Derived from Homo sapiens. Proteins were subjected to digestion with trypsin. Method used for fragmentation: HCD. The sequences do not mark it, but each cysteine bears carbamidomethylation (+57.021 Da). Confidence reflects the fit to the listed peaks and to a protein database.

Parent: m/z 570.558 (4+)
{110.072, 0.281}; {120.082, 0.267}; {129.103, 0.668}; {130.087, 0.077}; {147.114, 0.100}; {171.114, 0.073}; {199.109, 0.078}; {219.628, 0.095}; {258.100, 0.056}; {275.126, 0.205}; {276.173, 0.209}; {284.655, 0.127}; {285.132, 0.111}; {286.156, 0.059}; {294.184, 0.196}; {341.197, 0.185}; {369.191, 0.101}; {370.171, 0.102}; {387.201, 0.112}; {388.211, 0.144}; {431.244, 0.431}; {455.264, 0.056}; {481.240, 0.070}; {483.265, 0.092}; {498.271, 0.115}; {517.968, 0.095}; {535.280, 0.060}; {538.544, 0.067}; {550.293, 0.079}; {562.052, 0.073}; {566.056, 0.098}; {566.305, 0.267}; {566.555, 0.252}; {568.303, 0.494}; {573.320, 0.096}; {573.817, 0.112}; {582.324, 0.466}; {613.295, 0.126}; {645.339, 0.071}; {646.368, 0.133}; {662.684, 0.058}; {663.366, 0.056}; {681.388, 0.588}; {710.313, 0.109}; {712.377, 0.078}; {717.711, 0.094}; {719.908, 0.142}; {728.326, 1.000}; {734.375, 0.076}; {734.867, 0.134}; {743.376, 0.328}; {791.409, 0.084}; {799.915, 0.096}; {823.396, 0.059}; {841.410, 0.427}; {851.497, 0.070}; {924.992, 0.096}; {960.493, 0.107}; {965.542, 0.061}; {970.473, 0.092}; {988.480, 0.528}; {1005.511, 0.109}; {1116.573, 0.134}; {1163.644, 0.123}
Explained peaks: imm. H at 110.072, imm. F at 120.082, y(1)-H2O at 129.103, y(1)-NH3 at 130.087, y(1) at 147.114, int(GI) at 171.114, int(TP) at 199.109, int(HH) at 275.126, y(2)-H2O at 276.173, y(4)++ at 284.655, b(2) at 286.156, y(2) at 294.184, y(5)++ at 341.197, b(3)-H2O at 369.191, b(3)-NH3 at 370.171, b(3) at 387.201, int(IHH) at 388.211, y(3) at 431.244, y(13)+++ at 517.968, int(IHHF) at 535.280, y(4)-H2O at 550.293, prec-H2O++++ at 566.056, prec-NH3++++ at 566.305, prec-NH3++++ isotope at 566.555, y(4) at 568.303, y(10)-H2O++ at 573.320, y(10)-H2O++ isotope at 573.817, y(10)++ at 582.324, b(5) at 613.295, y(11)++ at 646.368, b(17)+++ at 662.684, y(5) at 681.388, b(6)-H2O at 710.313, y(12)++ at 719.908, b(6) at 728.326, b(13)-H2O++ at 734.375, b(13)-NH3++ at 734.867, b(13)++ at 743.376, b(14)-NH3++ at 791.409, b(14)++ at 799.915, b(7)-H2O at 823.396, b(7) at 841.410, y(7) at 851.497, b(16)++ at 924.992, y(8) at 965.542, b(8)-H2O at 970.473, b(8) at 988.480, b(9) at 1116.573, y(10) at 1163.644
Match: ERTPEDIFKPTNGIIHHFK, confident, 99%
Molecular formula: C104H159N29O29
Calculated mass: 2278.1859 Da
Backbone bonds with an ion: 15 of 18
Protein match: Tumor necrosis factor alpha-induced protein 3 (TNFAIP3, P21580)
Protein positions: 23-41
Precursor neutral mass: 2278.203 Da
Order not fixed by the main ion series: E1-R2, P4-E5, P10-T11